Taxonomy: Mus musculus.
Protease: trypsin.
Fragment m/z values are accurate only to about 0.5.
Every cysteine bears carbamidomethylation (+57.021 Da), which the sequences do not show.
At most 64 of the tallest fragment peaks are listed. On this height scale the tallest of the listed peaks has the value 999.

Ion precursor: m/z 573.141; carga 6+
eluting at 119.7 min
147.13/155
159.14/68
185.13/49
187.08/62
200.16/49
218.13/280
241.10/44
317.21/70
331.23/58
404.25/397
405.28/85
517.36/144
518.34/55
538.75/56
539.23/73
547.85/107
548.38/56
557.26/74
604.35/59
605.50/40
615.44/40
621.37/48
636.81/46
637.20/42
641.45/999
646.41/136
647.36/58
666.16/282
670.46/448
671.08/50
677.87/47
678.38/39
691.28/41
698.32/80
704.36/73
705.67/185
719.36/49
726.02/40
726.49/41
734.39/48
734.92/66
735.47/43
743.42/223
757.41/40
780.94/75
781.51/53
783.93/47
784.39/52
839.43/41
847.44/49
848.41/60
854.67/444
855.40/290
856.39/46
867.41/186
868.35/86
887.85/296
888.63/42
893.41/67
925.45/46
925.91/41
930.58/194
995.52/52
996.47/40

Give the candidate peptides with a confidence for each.
  SSRPEFYKVILGAHEEYIRGLDVQEISVAK: 99%

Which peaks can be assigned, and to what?
y1 +K (147.13), y2 +A (218.13), y3 +V (317.21), y3 2+ (159.14), y4 +S (404.25), y5 +I (517.36), y6 +E (646.41), y20 3+ (743.42), b3 +SSR (331.23), b5 +PE (557.26), b6 +F (704.36), b7 +Y (867.41), b8 +K (995.52), b9 2+ +V (547.85), b10 2+ +I (604.35), b22 3+ (854.67), b23 3+ +V (887.85), y2-H2O (200.16), y7-NH3 (757.41), b5-H2O (539.23), a7 (839.43), y4 13C (405.28), y5 13C (518.34), y6 13C (647.36), b7 13C (868.35), b8 13C (996.47)